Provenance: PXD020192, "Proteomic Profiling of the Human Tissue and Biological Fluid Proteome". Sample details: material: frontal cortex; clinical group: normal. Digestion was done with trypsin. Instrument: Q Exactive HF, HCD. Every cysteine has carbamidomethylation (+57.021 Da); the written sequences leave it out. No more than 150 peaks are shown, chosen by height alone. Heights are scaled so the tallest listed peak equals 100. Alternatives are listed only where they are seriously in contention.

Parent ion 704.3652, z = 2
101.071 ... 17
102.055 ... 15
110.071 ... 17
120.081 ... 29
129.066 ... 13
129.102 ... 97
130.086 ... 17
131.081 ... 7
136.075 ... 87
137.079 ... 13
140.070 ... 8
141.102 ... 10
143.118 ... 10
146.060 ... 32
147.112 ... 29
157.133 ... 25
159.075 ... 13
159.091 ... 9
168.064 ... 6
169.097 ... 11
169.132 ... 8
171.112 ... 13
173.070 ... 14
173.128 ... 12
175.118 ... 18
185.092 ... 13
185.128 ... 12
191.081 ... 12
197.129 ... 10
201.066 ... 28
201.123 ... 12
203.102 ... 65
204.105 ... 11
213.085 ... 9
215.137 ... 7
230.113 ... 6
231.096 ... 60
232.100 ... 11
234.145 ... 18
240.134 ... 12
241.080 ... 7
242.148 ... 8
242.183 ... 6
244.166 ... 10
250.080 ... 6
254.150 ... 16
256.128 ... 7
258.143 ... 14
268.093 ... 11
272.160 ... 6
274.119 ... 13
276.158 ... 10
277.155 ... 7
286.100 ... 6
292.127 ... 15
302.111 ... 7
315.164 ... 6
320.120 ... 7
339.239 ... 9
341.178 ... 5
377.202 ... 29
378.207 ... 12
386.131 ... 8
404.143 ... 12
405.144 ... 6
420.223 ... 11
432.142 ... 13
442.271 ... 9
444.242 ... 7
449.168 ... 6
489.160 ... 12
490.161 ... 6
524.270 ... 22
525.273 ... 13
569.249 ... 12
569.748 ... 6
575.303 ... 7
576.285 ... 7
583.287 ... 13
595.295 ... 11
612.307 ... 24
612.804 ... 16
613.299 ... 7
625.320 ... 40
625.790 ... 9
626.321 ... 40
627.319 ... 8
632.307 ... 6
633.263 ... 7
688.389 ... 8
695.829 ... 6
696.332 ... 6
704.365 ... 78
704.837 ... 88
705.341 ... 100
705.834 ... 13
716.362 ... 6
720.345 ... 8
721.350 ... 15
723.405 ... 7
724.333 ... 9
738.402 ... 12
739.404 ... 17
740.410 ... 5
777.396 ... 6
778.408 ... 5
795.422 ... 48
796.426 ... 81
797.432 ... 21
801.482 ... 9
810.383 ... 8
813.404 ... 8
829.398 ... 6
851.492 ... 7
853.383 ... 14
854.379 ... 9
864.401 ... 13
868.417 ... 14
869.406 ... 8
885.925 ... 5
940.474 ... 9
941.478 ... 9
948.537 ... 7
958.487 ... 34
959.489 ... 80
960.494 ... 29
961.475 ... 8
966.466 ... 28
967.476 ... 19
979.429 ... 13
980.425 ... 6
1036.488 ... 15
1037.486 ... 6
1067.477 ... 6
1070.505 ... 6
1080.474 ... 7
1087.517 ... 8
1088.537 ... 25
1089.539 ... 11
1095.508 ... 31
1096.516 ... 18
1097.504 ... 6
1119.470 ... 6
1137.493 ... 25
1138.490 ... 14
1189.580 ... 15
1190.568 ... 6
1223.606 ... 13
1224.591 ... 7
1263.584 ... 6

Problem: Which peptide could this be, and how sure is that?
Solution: AIKELEEWYAR, firm, 99%

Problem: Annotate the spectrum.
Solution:
175.12	y1
595.30	y4
724.33	y5
853.38	y6
966.47	y7
1095.51	y8
1223.61	y9
612.31	y9(2+)
185.13	b2
795.42	b7-H2O
157.13	a2
704.37	parent(2+)
102.06	imm. E
136.08	imm. Y
159.09	imm. W
137.08	imm. Y isotope
612.80	y9(2+) isotope
854.38	y6 isotope
967.48	y7 isotope
1096.52	y8 isotope

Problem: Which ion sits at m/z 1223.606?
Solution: m/z 1223.606 represents y9, namely the last 9 residues (KELEEWYAR), charge 1+.

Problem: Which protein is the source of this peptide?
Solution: Clathrin light chain A (CLTA, P09496), residues 139 to 149.